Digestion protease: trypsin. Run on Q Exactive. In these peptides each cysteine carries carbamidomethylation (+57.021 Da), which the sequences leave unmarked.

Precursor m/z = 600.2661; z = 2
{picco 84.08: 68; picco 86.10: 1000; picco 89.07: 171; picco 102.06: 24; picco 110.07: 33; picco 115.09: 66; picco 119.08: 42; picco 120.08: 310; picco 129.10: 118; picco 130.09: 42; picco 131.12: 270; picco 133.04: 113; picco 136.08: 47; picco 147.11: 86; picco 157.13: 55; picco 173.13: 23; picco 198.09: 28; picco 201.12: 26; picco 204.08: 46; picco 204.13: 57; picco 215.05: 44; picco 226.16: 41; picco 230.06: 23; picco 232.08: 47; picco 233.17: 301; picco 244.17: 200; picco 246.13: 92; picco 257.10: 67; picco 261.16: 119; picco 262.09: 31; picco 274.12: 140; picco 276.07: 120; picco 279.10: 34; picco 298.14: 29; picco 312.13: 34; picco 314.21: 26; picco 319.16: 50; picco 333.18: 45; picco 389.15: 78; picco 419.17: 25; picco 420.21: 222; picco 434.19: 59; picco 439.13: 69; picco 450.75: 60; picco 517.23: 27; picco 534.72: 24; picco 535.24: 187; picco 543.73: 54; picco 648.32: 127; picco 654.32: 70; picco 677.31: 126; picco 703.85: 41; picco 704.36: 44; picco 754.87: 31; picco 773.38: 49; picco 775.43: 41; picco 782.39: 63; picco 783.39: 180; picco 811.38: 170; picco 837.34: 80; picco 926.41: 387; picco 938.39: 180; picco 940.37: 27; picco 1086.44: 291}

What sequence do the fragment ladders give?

The 2+ precursor at m/z 600.2661 corresponds to a neutral mass of 1198.518 Da.

Starting from water plus a proton (19.018), the y series reads from the C-terminus:
y1 147.11: +128.09 = K
y? 333.18: +186.07 = possibly W, or A + D, or E + G
y? 420.21: +87.03 = S
y? 535.24: +115.03 = D
y? 648.32: +113.08 = L/I
y? 811.38: +163.06 = Y
y? 926.41: +115.03 = D
y? 1086.44: +160.03 = C(+57.02)
MH+ exceeds the last y ion by 113.08, corresponding to L/I

b-ion ladder, read starting at the N-terminus, from a single proton (1.007):
b2 274.12: +273.11 = possibly C(+57.02) + L/I, or S + W
b3 389.15: +115.03 = D

That gives LCDYLDS<186.07>K; these steps do not settle the rest. Mass does not tell L from I, so L stands for either.

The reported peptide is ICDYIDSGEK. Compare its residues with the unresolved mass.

186.07: GE, 186.064 by calculation
The whole peptide comes to 1198.518 Da, against 1198.518 measured.

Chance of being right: 99%
Fragment matches: 147.11 (y1 +K), 333.18 (y3 +GE), 420.21 (y4 +S), 535.24 (y5 +D), 648.32 (y6 +I), 811.38 (y7 +Y), 926.41 (y8 +D), 1086.44 (y9 +C), 543.73 (y9++), 274.12 (b2 +IC), 389.15 (b3 +D), 129.10 (y1-H2O), 130.09 (y1-NH3), 534.72 (y9-H2O++), 246.13 (a2), 276.07 (internal CD), 279.10 (internal DY), 439.13 (internal CDY), 84.08 (immonium K-NH3), 86.10 (immonium L/I), 102.06 (immonium E), 133.04 (immonium C(cam)), 136.08 (immonium Y)